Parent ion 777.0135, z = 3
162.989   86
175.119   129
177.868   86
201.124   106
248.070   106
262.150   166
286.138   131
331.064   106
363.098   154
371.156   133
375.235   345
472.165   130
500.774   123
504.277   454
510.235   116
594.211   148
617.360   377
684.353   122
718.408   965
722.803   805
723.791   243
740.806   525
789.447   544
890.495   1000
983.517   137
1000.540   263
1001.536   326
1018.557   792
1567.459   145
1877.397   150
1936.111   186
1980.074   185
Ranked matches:
* GDISETSC[Carbamidomethyl]SDC[Carbamidomethyl]VQTATLEISR	confident
Molecular formula: C91H153N27O40S2
Mass error: -1.0 ppm
Backbone bonds with an ion: 10 of 20
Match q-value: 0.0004
Precursor neutral mass: 2328.019 Da
Fragment matches:
y1 175.119
internal-IS 201.124
internal-SC[Carbamidomethyl] 248.070
y2 262.150
b3 286.138
internal-C[Carbamidomethyl]SD 363.098
y3 375.235
y9-H2O^2+ 500.774
y4 504.277
y5 617.360
y6 718.408
y7 789.447
y8 890.495
y9-H2O 1000.540
y9-H2O iso1 1001.536
y9 1018.557

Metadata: The study sought Arabidopsis apoplastic proteases that cleave bacterial flagellin at the C-terminus of the flg22 epitope. Proteins secreted into submerged culture medium were separated by native two-dimensional electrophoresis, active gel pieces were found with a fluorescence-quenching substrate and identified by in-gel digestion proteomics. Flagellin digests made with medium from wild-type and subtilase mutant plants were compared, and the leaf apoplast proteome was compared with the submerged culture medium proteome. Sample conditions: organism: Arabidopsis thaliana; strain: Columbia; material: native 2D gel piece of submerged culture medium; genotype: wild type; medium: B5 liquid medium with 1% sucrose; extract: in-gel Lys-C/trypsin digest. Proteins were digested with trypsin. MS/MS on Q Exactive, fragmentation by HCD.